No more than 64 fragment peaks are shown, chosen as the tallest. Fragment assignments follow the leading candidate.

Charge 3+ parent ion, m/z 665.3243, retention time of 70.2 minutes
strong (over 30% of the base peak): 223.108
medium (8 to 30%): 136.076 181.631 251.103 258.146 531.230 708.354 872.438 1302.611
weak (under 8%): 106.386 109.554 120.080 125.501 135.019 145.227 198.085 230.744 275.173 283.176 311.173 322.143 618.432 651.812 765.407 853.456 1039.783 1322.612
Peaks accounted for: y2 +QK (275.173), y7 (853.456), y11 (1302.611), y11^2 (651.812), y12^2 +L (708.354), y16^2 (872.438), b2 +SY (251.103), b3 +A (322.143), y2-NH3 (258.146), a2 (223.108), Y immonium (136.076)
Matches:
* SYAGSLLGNDYHEALQQK (prob. 0.90)
Matched intensity: 68% | Bonds covered: 6 of 17 | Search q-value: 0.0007 | Cleavage: one end was not made by the enzyme | Residues whose order the peaks leave open: S1-Y2, G4-L6, G8-Y11, H12-Q16, Q17-K18

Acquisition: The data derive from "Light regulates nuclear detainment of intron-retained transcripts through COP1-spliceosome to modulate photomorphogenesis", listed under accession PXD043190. The biological source of the sample is Arabidopsis thaliana. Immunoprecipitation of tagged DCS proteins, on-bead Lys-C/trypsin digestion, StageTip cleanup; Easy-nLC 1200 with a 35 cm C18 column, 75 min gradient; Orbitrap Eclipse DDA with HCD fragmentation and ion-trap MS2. Sample conditions: genotype: DCS2 overexpression (YFP tag); treatment: immunoprecipitation bait DCS2 (YFP tag). Protein cleavage by trypsin. Precursors were fragmented using HCD.